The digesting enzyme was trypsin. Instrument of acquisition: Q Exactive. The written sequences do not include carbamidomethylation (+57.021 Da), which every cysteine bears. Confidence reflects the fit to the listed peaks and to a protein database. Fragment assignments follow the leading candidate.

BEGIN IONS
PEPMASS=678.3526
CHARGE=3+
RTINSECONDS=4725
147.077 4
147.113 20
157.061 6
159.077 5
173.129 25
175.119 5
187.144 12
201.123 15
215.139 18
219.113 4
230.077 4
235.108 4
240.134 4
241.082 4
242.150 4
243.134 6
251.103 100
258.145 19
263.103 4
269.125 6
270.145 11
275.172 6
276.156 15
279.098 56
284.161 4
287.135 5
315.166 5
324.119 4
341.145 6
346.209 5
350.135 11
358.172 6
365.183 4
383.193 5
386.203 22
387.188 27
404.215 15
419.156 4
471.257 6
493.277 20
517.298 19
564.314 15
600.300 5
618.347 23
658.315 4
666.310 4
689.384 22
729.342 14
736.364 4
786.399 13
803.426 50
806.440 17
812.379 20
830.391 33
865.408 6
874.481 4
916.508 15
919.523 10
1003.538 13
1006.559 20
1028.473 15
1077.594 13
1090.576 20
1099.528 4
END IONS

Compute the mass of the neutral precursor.
From (m/z − 1.00728) × 3 we get 2032.036 Da.

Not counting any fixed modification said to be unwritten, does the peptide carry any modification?
No modifications to list.

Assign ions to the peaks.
{"803.426": "y7", "830.391": "b7", "387.188": "y3-17", "173.129": "internal-IS-28", "618.347": "y5", "386.203": "y3-18", "689.384": "y6", "147.113": "y1", "1090.576": "y10", "812.379": "b7-18", "258.145": "y2-18", "517.298": "y4", "215.139": "internal-TI", "404.215": "y3", "201.123": "internal-IS", "916.508": "y8", "276.156": "y2", "729.342": "b6", "1003.538": "y9", "786.399": "y7-17", "187.144": "internal-TI-28", "341.145": "b3-17", "243.134": "internal-LE", "358.172": "b3", "471.257": "b4", "269.125": "internal-NAT-18", "315.166": "internal-SLN", "287.135": "internal-NAT", "600.300": "b5", "1099.528": "b10-18", "242.150": "internal-IQ", "230.077": "b2"}

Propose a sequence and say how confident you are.
* NDKLEETISSLNATIQEK [confident]
Probable co-eluting peptide: DYASLELAFAQK, 2+, precursor 678.35. Ions: y2 275.172, b2 279.098, y3 346.209, b3 350.135, y4 493.277, y5 564.314, y7 806.440, y8 919.523, y9 1006.559, y10 1077.594